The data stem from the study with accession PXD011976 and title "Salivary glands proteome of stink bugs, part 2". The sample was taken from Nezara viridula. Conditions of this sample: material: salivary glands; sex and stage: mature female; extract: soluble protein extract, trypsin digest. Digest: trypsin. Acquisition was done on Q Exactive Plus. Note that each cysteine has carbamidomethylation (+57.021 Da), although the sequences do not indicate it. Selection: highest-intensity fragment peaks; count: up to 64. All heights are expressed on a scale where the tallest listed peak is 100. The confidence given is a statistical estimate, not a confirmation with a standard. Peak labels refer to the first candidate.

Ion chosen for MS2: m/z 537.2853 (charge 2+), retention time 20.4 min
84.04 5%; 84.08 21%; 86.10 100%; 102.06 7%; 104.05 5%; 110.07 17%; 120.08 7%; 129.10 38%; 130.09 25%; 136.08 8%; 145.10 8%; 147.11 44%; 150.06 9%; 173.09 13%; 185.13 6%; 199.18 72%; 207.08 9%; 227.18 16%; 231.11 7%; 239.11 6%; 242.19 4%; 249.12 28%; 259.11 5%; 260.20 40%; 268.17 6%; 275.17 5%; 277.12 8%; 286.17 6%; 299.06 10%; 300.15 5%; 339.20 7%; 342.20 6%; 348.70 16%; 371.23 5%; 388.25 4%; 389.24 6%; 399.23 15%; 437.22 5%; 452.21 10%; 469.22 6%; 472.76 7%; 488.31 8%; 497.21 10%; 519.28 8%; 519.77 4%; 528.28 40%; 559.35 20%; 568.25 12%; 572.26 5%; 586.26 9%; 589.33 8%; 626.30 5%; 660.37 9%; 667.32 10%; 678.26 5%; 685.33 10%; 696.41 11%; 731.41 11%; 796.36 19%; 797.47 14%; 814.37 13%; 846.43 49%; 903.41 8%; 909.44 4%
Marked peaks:
147.11: y1
260.20: y2
389.24: y3
488.31: y4
559.35: y5
696.41: y6
348.70: y6 2+
399.23: y7 2+
472.76: y8 2+
277.12: b2
586.26: b5
685.33: b6
814.37: b7
129.10: y1-H2O
130.09: y1-NH3
242.19: y2-H2O
371.23: y3-H2O
259.11: b2-H2O
497.21: b4-H2O
568.25: b5-H2O
667.32: b6-H2O
796.36: b7-H2O
909.44: b8-H2O
102.06: a1
249.12: a2
528.28: p-H2O 2+
239.11: TH internal
300.15: AVE internal
342.20: VEL internal
437.22: HAVE internal
84.04: immonium E-H2O
84.08: immonium K-NH3
86.10: immonium L/I
110.07: immonium H
120.08: immonium F
Proposed peptide: EFTHAVELK
Match confidence: 99%
Modified residues: none; Elemental formula: C49H76N12O15; Theoretical neutral mass: 1072.5553 Da; Precursor error: +0.7 ppm; Share of listed intensity explained: 64%; Cleavages seen: 8 of 8; Source protein: Prohibitin (NEZAVI_LOCUS5665, A0A9P0H4R4); Position in protein: 178-186; Species: Nezara viridula; Neutral mass: 1072.556 Da; Order not fixed by the main ion series: none